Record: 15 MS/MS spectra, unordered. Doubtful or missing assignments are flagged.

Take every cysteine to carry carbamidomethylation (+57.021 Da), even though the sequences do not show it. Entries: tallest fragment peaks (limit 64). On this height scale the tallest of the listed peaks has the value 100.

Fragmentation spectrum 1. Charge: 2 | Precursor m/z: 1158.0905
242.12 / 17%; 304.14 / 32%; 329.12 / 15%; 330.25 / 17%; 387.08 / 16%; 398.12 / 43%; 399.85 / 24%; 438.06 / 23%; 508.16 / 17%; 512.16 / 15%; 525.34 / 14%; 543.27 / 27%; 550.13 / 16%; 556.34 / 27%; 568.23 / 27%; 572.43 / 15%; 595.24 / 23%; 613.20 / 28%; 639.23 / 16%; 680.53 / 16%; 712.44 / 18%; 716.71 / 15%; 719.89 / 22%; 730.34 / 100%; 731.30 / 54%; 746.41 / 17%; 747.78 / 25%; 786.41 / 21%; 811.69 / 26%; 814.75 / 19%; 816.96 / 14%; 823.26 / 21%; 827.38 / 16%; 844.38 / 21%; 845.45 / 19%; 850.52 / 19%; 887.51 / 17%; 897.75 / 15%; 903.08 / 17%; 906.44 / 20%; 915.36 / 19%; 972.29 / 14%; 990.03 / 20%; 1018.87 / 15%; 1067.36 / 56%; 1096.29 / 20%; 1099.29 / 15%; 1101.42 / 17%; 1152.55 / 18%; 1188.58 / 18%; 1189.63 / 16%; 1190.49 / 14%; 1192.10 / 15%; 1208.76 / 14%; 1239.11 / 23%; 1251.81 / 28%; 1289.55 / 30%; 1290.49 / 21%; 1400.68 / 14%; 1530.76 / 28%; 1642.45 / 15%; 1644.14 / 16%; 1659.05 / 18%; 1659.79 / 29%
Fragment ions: 304.14 (y2); 330.25 (b4); 639.23 (b7-H2O); 712.44 (y6-H2O); 730.34 (y6); 731.30 (y6 13C); 972.29 (y8); 1101.42 (y9); 1188.58 (y10); 1189.63 (y10 13C); 1289.55 (y11); 1290.49 (y11 13C); 1400.68 (y12-NH3); 1530.76 (y13)
Proposed sequence: GGSQLTIQLQTSEEIPTIDER
Estimated probability: 90%
Precursor error: +0.5 ppm | Intensity explained: 28% | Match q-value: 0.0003 | Measured neutral mass: 2314.166 Da

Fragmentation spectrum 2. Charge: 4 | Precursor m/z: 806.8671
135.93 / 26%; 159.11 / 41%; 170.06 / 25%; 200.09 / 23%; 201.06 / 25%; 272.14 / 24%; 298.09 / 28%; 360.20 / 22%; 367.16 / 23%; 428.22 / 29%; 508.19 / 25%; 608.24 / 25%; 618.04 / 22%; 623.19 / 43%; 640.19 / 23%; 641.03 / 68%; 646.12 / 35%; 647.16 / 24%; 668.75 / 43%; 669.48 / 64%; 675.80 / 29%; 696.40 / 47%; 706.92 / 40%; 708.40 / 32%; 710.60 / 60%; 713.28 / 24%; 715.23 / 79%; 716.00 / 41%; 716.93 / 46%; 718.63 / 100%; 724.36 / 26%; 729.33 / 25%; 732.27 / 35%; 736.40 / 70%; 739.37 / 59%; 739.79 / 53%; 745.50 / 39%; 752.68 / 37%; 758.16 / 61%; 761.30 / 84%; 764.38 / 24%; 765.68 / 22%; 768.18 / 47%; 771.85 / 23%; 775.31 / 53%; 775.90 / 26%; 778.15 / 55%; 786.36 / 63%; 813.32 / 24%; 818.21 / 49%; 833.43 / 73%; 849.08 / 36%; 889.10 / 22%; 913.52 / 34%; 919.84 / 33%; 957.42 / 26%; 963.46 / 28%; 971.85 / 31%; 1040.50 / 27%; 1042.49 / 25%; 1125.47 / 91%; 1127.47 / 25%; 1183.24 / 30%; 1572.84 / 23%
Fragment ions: 135.93 (Imm-Y); 159.11 (Imm-W); 272.14 (y2); 298.09 (b2-NH3); 713.28 (y6); 729.33 (y13-NH3 2+ or y13-H2O 2+); 786.36 (y14 2+); 919.84 (y16 2+); 957.42 (y8); 1125.47 (y10)
Proposed sequence: WQSCTGDEFLYHEPLVHPAMICHGSPR
Estimated probability: 60%
Measured neutral mass: 3223.439 Da

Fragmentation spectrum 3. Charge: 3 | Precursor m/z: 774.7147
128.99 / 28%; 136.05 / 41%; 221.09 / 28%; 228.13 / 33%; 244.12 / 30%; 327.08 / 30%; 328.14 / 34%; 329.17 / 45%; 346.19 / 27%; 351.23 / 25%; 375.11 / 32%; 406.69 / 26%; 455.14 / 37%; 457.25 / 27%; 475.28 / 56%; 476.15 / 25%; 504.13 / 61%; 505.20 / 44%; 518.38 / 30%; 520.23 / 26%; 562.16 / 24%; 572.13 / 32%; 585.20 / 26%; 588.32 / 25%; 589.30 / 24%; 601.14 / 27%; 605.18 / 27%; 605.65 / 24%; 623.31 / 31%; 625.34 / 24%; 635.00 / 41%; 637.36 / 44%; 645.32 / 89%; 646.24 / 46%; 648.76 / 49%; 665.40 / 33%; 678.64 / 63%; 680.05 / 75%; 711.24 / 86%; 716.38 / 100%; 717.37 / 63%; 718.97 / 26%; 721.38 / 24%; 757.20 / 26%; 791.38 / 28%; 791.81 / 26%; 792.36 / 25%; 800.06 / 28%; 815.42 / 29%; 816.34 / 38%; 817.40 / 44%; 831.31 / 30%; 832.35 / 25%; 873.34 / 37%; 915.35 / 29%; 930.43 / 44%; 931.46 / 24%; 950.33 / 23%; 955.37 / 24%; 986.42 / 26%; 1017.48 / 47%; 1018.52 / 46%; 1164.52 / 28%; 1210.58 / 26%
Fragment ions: 128.99 (y1-H2O); 228.13 (b2); 328.14 (y3-H2O); 346.19 (y3); 375.11 (b3); 457.25 (y4-H2O); 475.28 (y4); 504.13 (b4); 588.32 (y5); 601.14 (b5); 645.32 (y6); 646.24 (y6 13C); 711.24 (b6-H2O); 716.38 (y7); 815.42 (y8); 915.35 (b17-H2O 2+); 930.43 (y9); 931.46 (y9 13C); 1017.48 (y10); 1164.52 (y11)
Proposed sequence: VQM[Oxidation]EPQTQVTFSDVAGIEQAK
Estimated probability: 99%
Precursor error: +0.6 ppm | Intensity explained: 37% | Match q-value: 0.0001 | Measured neutral mass: 2321.122 Da

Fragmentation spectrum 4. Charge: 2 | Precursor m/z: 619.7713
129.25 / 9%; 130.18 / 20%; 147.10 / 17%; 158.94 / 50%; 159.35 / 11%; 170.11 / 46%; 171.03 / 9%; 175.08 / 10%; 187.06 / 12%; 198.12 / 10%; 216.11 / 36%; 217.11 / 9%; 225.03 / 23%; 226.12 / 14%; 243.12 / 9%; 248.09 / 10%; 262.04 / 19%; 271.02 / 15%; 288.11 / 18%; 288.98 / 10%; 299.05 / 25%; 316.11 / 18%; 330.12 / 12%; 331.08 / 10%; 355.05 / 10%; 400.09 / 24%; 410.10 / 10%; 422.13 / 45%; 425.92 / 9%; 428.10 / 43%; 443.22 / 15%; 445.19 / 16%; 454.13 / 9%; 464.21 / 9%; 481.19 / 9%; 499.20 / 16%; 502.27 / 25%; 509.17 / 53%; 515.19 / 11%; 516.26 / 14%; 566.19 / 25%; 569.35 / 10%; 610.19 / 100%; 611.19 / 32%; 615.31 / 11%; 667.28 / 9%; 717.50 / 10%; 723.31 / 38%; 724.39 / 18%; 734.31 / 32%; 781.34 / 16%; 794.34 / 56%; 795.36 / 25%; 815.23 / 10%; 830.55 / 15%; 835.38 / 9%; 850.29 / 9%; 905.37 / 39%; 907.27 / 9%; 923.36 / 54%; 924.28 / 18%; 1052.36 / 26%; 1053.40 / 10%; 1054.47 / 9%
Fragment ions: 147.10 (y1); 262.04 (y2); 288.11 (a2); 316.11 (b2); 422.13 (y3); 445.19 (b3); 509.17 (y4); 516.26 (b4); 610.19 (y5); 723.31 (y6); 724.39 (y6 13C); 794.34 (y7); 795.36 (y7 13C); 923.36 (y8); 924.28 (y8 13C); 1052.36 (y9); 1053.40 (y9 13C)
Proposed sequence: WEEAITSCDK
Estimated probability: 99%
Precursor error: -0.4 ppm | Intensity explained: 41% | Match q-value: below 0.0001 | Measured neutral mass: 1237.528 Da

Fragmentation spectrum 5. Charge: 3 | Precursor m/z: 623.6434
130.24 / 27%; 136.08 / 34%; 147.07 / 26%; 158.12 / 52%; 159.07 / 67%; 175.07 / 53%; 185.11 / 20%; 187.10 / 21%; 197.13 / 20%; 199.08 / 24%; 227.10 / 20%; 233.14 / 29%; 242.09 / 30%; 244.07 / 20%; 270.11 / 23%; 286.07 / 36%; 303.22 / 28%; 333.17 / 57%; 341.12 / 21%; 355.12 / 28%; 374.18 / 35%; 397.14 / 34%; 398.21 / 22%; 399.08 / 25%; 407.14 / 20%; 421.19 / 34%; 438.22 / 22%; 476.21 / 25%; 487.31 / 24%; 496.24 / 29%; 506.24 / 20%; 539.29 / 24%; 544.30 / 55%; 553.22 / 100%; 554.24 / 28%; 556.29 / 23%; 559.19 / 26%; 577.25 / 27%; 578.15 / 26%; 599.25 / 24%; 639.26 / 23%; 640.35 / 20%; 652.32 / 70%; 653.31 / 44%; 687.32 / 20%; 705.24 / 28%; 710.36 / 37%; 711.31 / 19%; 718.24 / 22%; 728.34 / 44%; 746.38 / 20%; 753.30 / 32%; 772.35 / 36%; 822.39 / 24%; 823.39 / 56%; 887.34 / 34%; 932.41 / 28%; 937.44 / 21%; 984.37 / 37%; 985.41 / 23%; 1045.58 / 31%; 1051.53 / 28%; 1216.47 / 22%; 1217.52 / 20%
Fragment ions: 136.08 (Imm-Y); 147.07 (y1); 159.07 (Imm-W); 286.07 (b3); 333.17 (y2); 421.19 (a4); 496.24 (y3); 553.22 (y4); 554.24 (y4 13C); 559.19 (b5-H2O); 577.25 (b5); 652.32 (y5); 687.32 (b6-H2O or b13 2+); 705.24 (b6); 822.39 (y7); 932.41 (b8); 937.44 (y8); 1051.53 (y9)
Proposed sequence: LGDYQQLNDGLVGYWK
Estimated probability: 99%
Precursor error: -1.1 ppm | Intensity explained: 34% | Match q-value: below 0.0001 | Measured neutral mass: 1867.908 Da

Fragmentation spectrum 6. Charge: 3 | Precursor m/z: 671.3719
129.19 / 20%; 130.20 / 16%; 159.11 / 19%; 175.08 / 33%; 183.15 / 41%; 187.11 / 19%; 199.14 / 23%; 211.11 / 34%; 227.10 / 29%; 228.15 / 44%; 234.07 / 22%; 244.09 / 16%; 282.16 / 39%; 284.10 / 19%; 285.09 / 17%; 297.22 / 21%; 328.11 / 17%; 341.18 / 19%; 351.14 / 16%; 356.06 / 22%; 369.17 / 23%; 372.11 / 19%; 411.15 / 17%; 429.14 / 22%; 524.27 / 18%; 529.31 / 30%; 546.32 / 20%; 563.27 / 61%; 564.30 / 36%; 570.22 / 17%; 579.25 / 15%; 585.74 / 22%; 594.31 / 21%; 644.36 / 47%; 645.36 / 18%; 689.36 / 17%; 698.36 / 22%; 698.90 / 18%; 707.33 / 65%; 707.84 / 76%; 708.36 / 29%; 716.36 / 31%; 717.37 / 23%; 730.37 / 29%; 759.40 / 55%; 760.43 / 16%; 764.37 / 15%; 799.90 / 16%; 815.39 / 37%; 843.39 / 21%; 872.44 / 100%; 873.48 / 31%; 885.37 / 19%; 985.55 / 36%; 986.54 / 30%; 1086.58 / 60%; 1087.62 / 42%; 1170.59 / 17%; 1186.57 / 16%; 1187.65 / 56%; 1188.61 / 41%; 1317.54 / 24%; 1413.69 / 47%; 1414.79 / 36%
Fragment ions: 175.08 (y1); 211.11 (b2-NH3); 228.15 (b2); 529.31 (y4); 594.31 (y10 2+); 644.36 (y5); 645.36 (y5 13C); 698.36 (y12-H2O 2+); 707.84 (y12 2+); 759.40 (y6); 760.43 (y6 13C); 764.37 (y13 2+); 799.90 (y14 2+); 872.44 (y7); 873.48 (y7 13C); 985.55 (y8); 1086.58 (y9); 1087.62 (y9 13C); 1170.59 (y10-NH3); 1187.65 (y10); 1188.61 (y10 13C); 1413.69 (y12); 1414.79 (y12 13C)
Proposed sequence: LNSVANPETTILDDIIKR
Estimated probability: 99%
Precursor error: -0.5 ppm | Intensity explained: 47% | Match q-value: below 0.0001 | Measured neutral mass: 2011.094 Da

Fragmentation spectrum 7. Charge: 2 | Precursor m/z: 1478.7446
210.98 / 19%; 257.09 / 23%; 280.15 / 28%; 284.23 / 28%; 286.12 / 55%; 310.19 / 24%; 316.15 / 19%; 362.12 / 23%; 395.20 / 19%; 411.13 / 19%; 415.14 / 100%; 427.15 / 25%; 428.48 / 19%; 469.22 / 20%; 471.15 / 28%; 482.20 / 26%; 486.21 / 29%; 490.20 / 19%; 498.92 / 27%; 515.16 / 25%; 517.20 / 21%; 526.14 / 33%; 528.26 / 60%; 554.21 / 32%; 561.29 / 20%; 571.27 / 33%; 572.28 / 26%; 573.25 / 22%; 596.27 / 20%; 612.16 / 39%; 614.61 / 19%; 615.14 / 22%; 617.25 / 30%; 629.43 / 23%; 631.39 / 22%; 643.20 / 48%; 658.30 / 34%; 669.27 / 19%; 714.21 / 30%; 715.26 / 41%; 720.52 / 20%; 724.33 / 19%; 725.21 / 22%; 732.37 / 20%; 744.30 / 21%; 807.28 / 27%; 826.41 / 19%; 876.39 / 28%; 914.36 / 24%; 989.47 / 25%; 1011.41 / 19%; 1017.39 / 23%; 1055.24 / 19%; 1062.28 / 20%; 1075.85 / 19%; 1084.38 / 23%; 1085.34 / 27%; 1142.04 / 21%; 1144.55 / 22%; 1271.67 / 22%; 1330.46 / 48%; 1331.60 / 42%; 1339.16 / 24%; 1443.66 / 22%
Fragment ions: 286.12 (b2); 415.14 (b3); 528.26 (b4); 617.25 (y5); 715.26 (y6-NH3); 732.37 (y6); 1271.67 (y22 2+); 1330.46 (y11); 1331.60 (y11 13C); 1443.66 (y12)
Proposed sequence: VWELVEPLSPSLYLPCNVQDDQQVK
Estimated probability: 90%
Precursor error: +2.0 ppm | Intensity explained: 25% | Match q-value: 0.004 | Measured neutral mass: 2955.475 Da

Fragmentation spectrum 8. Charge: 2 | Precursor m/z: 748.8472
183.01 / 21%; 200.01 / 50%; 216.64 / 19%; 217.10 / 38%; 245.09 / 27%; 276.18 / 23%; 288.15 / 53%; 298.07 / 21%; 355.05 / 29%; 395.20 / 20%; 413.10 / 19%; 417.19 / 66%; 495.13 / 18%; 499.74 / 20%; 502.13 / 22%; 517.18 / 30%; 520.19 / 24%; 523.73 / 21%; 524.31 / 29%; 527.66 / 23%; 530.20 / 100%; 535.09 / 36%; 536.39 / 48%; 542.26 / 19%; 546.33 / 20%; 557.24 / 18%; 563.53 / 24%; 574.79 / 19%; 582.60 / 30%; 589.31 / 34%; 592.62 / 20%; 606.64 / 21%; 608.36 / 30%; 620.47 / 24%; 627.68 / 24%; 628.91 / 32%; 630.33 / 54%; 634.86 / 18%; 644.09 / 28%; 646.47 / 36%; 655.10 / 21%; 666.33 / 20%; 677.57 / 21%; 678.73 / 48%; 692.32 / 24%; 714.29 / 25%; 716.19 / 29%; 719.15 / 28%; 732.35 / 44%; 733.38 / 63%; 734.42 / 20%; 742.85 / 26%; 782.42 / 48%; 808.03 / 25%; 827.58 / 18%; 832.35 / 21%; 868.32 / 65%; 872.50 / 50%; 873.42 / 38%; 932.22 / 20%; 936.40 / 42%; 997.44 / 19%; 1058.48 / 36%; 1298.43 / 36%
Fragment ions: 183.01 (b2-NH3); 200.01 (b2); 276.18 (y2); 298.07 (b3-NH3); 524.31 (y4); 868.32 (y8)
Proposed sequence: AQDSVQDATGTFEK
Estimated probability: 90%
Precursor error: +0.5 ppm | Intensity explained: 10% | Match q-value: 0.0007 | Measured neutral mass: 1495.680 Da

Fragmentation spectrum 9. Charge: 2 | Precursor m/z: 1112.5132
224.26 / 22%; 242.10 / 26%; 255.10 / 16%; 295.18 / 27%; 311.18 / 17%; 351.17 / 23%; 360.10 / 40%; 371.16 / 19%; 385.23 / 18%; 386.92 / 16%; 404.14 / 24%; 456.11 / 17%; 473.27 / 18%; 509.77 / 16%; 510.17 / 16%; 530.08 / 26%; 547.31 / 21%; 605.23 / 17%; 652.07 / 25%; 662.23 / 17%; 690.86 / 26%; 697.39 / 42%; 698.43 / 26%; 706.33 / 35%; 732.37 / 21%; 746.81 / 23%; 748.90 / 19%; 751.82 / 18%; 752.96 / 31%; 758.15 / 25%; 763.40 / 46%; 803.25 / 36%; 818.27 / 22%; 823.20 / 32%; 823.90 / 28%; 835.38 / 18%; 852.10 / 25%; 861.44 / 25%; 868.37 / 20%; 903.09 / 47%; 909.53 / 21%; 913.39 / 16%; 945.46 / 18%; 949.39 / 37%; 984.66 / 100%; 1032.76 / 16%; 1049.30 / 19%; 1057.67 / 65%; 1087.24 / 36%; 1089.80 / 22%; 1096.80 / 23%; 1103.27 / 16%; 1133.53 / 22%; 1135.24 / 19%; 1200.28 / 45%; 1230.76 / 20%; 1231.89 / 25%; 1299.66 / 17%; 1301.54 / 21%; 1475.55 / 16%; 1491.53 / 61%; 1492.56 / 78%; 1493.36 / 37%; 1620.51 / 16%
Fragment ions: 224.26 (b2-H2O); 242.10 (b2); 385.23 (y3-H2O); 706.33 (y6); 818.27 (y7-NH3); 835.38 (y7); 949.39 (y8); 1491.53 (y13)
Proposed sequence: IQLGSAYPSQDDNEATMEVR
Estimated probability: 90%
Precursor error: +0.2 ppm | Intensity explained: 14% | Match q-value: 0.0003 | Measured neutral mass: 2223.012 Da

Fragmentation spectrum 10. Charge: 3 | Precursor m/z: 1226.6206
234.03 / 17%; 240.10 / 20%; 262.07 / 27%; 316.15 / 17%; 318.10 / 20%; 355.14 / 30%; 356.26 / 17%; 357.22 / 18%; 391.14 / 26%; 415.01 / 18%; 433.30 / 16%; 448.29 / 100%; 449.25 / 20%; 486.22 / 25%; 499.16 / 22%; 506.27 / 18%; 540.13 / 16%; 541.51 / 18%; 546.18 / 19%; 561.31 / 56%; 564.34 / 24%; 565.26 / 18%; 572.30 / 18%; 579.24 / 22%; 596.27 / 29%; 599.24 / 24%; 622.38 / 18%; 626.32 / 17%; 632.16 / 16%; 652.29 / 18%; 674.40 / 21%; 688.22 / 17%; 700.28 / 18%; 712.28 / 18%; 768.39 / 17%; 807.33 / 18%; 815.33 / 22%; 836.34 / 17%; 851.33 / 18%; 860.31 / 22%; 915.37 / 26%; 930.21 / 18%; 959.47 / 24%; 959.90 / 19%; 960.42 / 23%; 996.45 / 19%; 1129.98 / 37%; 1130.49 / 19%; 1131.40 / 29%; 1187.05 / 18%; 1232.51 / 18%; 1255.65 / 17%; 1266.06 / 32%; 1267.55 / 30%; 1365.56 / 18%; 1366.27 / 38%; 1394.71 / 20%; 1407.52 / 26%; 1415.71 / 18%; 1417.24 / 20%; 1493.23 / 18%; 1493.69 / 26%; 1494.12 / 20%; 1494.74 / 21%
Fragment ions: 234.03 (a2); 262.07 (b2); 391.14 (y3); 433.30 (b4); 448.29 (y4); 449.25 (y4 13C); 546.18 (b5); 561.31 (y5); 674.40 (y6); 959.47 (y18 2+); 1129.98 (y21 2+); 1187.05 (y22 2+); 1266.06 (y24 2+); 1365.56 (y26 2+); 1415.71 (y14-NH3 or y27 2+); 1493.23 (y29 2+)
Proposed sequence: NFNGIM[Oxidation]GVVSLASLPEDLRDTINSANSGDILGPFK
Estimated probability: 90%
Precursor error: -0.2 ppm | Intensity explained: 32% | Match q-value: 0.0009 | Measured neutral mass: 3676.840 Da

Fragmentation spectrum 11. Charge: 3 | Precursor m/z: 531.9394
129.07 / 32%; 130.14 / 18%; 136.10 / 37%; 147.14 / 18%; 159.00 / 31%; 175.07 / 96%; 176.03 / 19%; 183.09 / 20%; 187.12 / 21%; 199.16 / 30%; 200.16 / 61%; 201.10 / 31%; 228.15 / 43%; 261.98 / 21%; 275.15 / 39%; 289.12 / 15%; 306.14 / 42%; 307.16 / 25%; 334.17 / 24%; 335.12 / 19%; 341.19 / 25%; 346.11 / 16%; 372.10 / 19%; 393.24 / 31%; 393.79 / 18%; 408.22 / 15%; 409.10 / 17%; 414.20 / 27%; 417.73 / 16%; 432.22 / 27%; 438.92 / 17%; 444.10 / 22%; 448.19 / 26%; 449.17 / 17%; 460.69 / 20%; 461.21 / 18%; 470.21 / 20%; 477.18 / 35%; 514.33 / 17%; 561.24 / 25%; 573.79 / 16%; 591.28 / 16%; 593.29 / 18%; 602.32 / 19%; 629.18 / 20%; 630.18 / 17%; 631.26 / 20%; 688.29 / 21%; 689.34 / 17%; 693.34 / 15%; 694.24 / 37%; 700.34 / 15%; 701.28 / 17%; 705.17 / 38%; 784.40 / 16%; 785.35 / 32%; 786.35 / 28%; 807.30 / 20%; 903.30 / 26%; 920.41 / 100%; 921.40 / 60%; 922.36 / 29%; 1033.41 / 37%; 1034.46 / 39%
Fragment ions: 129.07 (y1-H2O); 147.14 (y1); 159.00 (Imm-W); 275.15 (y2); 306.14 (a2); 334.17 (b2); 372.10 (b6-H2O 2+ or y3-H2O); 448.19 (b3); 460.69 (y8 2+); 477.18 (y4); 561.24 (b4); 573.79 (y10 2+); 591.28 (y5); 631.26 (y11 2+); 688.29 (y6-NH3); 705.17 (y6); 920.41 (y8); 921.40 (y8 13C); 1033.41 (y9)
Proposed sequence: FWNLISQNNSDKK
Estimated probability: 99%
Precursor error: +1.0 ppm | Intensity explained: 36% | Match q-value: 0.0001 | Measured neutral mass: 1592.796 Da

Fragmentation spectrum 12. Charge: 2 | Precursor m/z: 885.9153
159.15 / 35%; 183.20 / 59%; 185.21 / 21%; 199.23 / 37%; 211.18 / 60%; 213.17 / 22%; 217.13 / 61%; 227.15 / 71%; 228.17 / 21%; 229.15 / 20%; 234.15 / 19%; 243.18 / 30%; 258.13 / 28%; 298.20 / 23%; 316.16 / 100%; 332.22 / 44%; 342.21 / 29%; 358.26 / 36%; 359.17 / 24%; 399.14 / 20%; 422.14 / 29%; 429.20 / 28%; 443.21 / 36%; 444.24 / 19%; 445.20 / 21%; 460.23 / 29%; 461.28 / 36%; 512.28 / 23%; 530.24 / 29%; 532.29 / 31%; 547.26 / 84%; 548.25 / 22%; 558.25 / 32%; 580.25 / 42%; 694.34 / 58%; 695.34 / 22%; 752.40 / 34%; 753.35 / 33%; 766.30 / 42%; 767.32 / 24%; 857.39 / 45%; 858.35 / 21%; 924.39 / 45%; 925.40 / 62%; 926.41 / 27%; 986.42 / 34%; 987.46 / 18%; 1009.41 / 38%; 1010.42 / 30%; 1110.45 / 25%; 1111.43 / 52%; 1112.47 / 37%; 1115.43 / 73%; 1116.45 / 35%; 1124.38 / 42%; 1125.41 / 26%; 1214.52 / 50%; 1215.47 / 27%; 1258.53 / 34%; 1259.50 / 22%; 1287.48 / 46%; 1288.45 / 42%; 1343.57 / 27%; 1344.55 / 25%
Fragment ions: 159.15 (Imm-W); 199.23 (a2); 227.15 (b2); 298.20 (b3); 342.21 (y3-H2O); 580.25 (y5); 766.30 (y6); 767.32 (y6 13C); 1009.41 (y8); 1010.42 (y8 13C); 1124.38 (y9); 1125.41 (y9 13C); 1287.48 (y10); 1288.45 (y10 13C)
Proposed sequence: ILAWYDNEWGYANR
Estimated probability: 90%
Precursor error: -0.1 ppm | Intensity explained: 23% | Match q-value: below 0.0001 | Measured neutral mass: 1769.816 Da

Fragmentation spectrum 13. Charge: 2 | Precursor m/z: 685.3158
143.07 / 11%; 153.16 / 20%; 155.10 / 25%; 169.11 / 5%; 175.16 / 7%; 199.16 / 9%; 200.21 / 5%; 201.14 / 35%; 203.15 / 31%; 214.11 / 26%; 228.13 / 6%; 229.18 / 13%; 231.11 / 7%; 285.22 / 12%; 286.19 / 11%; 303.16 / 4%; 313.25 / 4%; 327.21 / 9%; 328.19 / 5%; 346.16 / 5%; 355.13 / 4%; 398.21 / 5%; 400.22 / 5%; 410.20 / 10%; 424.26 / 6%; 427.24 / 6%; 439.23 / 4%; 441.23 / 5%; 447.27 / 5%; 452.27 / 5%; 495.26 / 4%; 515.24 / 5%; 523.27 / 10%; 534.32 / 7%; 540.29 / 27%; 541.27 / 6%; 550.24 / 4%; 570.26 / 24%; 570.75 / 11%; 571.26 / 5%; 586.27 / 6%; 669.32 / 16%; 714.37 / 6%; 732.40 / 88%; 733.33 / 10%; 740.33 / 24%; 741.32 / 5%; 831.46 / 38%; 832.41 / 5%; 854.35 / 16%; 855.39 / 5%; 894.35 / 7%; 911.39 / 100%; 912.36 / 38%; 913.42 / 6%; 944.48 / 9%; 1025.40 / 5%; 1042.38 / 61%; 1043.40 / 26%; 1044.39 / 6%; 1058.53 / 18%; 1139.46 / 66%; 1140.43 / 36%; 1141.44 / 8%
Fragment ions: 175.16 (y1); 203.15 (a2); 214.11 (b2-NH3); 231.11 (b2); 439.23 (y3); 441.23 (b4-H2O); 523.27 (y4-NH3); 540.29 (y4); 541.27 (y4 13C); 570.26 (y10 2+); 669.32 (y5); 740.33 (y6); 741.32 (y6 13C); 854.35 (y7); 855.39 (y7 13C); 894.35 (y8-NH3); 911.39 (y8); 912.36 (y8 13C); 1025.40 (y9-NH3); 1042.38 (y9); 1043.40 (y9 13C); 1139.46 (y10); 1140.43 (y10 13C)
Proposed sequence: VMPMGNAETTYR
Estimated probability: 99%
Precursor error: +0.3 ppm | Intensity explained: 54% | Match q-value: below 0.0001 | Measured neutral mass: 1368.617 Da

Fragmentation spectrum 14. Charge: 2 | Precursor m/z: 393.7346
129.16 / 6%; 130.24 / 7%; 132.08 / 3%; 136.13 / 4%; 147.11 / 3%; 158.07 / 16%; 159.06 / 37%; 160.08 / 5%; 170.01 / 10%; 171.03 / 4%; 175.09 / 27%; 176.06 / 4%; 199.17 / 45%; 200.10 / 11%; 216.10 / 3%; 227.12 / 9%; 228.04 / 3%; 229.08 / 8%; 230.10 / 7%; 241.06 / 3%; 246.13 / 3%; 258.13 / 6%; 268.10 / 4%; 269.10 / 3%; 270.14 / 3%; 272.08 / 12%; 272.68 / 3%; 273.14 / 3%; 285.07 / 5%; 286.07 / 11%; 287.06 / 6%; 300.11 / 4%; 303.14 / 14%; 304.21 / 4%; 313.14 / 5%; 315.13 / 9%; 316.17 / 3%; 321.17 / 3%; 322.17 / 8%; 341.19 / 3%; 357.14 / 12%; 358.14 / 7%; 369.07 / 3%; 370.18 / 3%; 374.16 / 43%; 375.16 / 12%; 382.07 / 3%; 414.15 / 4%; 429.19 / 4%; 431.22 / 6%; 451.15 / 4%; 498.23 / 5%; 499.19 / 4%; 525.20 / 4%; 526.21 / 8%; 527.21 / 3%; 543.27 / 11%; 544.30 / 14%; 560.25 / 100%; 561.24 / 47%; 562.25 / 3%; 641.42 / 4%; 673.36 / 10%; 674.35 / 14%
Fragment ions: 158.07 (y1-NH3); 159.06 (Imm-W); 175.09 (y1); 199.17 (a2); 227.12 (b2); 229.08 (y2-NH3); 246.13 (y2); 286.07 (y3-NH3); 303.14 (y3); 357.14 (y4-NH3); 374.16 (y4); 375.16 (y4 13C); 543.27 (y5-NH3); 560.25 (y5); 561.24 (y5 13C); 673.36 (y6)
Proposed sequence: LLWAGAR
Estimated probability: 99%
Precursor error: -0.2 ppm | Intensity explained: 62% | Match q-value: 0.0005 | Measured neutral mass: 785.455 Da

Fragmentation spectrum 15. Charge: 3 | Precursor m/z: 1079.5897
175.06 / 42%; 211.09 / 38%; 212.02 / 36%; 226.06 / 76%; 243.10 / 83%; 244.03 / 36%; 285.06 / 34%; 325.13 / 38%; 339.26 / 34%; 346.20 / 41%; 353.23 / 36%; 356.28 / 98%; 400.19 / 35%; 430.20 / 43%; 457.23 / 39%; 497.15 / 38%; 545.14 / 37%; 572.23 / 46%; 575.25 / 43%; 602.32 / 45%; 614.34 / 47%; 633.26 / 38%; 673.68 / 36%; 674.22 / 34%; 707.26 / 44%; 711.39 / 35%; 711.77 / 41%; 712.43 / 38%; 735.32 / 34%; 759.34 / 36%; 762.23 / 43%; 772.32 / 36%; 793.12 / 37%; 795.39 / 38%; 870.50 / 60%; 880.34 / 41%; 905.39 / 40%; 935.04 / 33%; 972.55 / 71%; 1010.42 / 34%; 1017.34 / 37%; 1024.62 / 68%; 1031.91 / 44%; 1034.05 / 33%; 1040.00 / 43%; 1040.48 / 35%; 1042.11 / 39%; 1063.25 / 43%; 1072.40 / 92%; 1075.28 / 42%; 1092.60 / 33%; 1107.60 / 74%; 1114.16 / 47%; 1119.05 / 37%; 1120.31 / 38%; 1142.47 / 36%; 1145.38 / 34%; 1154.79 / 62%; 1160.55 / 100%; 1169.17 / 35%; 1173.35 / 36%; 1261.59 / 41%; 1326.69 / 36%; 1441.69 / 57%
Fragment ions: 175.06 (y1); 243.10 (b2); 356.28 (b3); 545.14 (y5); 759.34 (y7); 870.50 (y16 2+); 935.04 (y17 2+); 1024.62 (y9); 1441.69 (y26 2+)
Proposed sequence: NQIPNVFVVENNEPIGIVHVHQLTSILGR
Estimated probability: 90%
Precursor error: +0.2 ppm | Intensity explained: 18% | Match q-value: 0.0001 | Measured neutral mass: 3235.747 Da

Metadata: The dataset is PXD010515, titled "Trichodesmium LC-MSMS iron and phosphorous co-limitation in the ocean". Sample: Trichodesmium erythraeum IMS101. The peptides result from digestion with trypsin. MS used: Orbitrap Fusion. Expect fragment mass errors of up to 0.5 m/z.